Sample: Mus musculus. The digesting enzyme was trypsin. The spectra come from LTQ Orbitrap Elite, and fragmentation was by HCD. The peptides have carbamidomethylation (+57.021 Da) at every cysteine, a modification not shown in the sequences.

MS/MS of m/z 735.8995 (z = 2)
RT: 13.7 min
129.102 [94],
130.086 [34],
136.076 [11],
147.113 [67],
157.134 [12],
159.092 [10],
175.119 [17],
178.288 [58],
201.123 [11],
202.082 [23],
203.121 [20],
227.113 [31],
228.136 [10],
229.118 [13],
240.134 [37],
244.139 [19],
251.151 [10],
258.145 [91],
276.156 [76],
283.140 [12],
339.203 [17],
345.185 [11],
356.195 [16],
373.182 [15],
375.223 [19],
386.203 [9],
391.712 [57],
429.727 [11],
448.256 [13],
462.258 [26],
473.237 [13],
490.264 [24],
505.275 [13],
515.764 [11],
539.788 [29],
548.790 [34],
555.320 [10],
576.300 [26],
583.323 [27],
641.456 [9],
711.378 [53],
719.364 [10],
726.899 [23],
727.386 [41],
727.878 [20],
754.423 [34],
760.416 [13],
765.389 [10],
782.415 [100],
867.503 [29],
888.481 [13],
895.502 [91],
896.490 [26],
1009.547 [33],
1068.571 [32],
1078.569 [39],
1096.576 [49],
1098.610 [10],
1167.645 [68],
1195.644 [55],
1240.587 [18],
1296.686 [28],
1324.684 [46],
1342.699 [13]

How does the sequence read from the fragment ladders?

Precursor at m/z 735.8995 and 2+, hence neutral mass 1469.784 Da.

Here is the y series, read from the C-terminus and starting from water plus a proton (19.018):
y1 147.113: +128.095 = K
y2 276.156: +129.043 = E
y3 375.223: +99.067 = V
y4 462.258: +87.035 = S
y5 576.300: +114.042 = N
y7 760.416: +184.116 = a gap, perhaps A + L/I
y8 888.481: +128.065 = Q
y10 1098.610: +210.129 = a gap, perhaps L/I + P
MH+ exceeds the last y ion by 372.18, corresponding to a gap (residues unknown)

For the b series, read from the N-terminus and start from a proton (1.007):
b2 244.139: +243.132 = a gap, perhaps D + K, or R + S
b3 373.182: +129.043 = E
b5 583.323: +210.141 = a gap, perhaps L/I + P
b6 711.378: +128.055 = Q
b7 782.415: +71.037 = A
b8 895.502: +113.087 = L/I
b9 1009.547: +114.045 = N
b10 1096.576: +87.029 = S
b11 1195.644: +99.068 = V
b12 1324.684: +129.040 = E
The whole peptide (MH+ - H2O) lies 128.10 above the last b ion, matching K

Sequence with mass gaps: {243.132}E{210.141}QALNSVEK. Leu and Ile weigh the same, so both are written L.

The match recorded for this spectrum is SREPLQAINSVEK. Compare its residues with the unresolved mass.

- SR: calculated 243.133, observed 243.132
- PL: calculated 210.137, observed 210.141
Calculated mass 1469.784 Da; observed 1469.784 Da.

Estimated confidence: 99%
Peak assignments: 147.113 (y1); 276.156 (y2); 375.223 (y3); 462.258 (y4); 576.300 (y5); 760.416 (y7); 888.481 (y8); 1098.610 (y10); 244.139 (b2); 373.182 (b3); 583.323 (b5); 711.378 (b6); 356.195 (b6 2+); 782.415 (b7); 391.712 (b7 2+); 895.502 (b8); 448.256 (b8 2+); 1009.547 (b9); 505.275 (b9 2+); 1096.576 (b10); 548.790 (b10 2+); 1195.644 (b11); 1324.684 (b12); 129.102 (y1-H2O); 130.086 (y1-NH3); 258.145 (y2-H2O); 227.113 (b2-NH3); 765.389 (b7-NH3); 1078.569 (b10-H2O); 539.788 (b10-H2O 2+); 345.185 (a3); 754.423 (a7); 867.503 (a8); 1167.645 (a11); 1296.686 (a12); 726.899 (precursor-H2O 2+); 727.386 (precursor-NH3 2+); 201.123 (internal VE-CO); 202.082 (internal NS); 228.136 (internal IN); 229.118 (internal VE); 339.203 (internal PLQ); 386.203 (internal AINS)